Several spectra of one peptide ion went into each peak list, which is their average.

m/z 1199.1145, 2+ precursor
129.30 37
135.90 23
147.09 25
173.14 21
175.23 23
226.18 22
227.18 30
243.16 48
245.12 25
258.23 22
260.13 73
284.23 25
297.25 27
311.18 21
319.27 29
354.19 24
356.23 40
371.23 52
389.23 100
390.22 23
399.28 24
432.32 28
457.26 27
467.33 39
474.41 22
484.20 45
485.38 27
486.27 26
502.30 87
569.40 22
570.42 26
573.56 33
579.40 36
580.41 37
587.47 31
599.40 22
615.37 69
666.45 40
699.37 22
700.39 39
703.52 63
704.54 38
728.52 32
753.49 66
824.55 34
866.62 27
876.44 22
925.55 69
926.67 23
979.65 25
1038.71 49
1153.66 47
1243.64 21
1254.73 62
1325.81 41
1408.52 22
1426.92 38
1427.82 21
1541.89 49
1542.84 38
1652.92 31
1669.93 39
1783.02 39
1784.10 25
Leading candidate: MQELLLQDTATDITASSFIATK [0.99]
Mods: none | Matched intensity: 58% | Residues whose order the peaks leave open: M1-Q2, A20-T21
Peak annotations:
129.30 37 none
135.90 23 none
147.09 25 y1+
173.14 21 none
175.23 23 none
226.18 22 none
227.18 30 none
243.16 48 b2-NH3+
245.12 25 none
258.23 22 none
260.13 73 b2+
284.23 25 none
297.25 27 none
311.18 21 none
319.27 29 y3+
354.19 24 none
356.23 40 none
371.23 52 b3-H2O+
389.23 100 b3+
390.22 23 b3+ iso1
399.28 24 none
432.32 28 y4+
457.26 27 none
467.33 39 none
474.41 22 a4+
484.20 45 b4-H2O+
485.38 27 none
486.27 26 none
502.30 87 b4+
569.40 22 none
570.42 26 none
573.56 33 none
579.40 36 y5+
580.41 37 none
587.47 31 none
599.40 22 none
615.37 69 b5+
666.45 40 y6+
699.37 22 none
700.39 39 none
703.52 63 none
704.54 38 none
728.52 32 b6+
753.49 66 y7+
824.55 34 y8+
866.62 27 none
876.44 22 none
925.55 69 y9+
926.67 23 y9+ iso1
979.65 25 none
1038.71 49 y10+
1153.66 47 y11+
1243.64 21 none
1254.73 62 y12+
1325.81 41 y13+
1408.52 22 none
1426.92 38 y14+
1427.82 21 y14+ iso1
1541.89 49 y15+
1542.84 38 y15+ iso1
1652.92 31 none
1669.93 39 y16+
1783.02 39 y17+
1784.10 25 y17+ iso1

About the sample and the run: Organism: Zea mays. MS/MS fragmentation: HCD. Fragment tolerance: 0.5 m/z.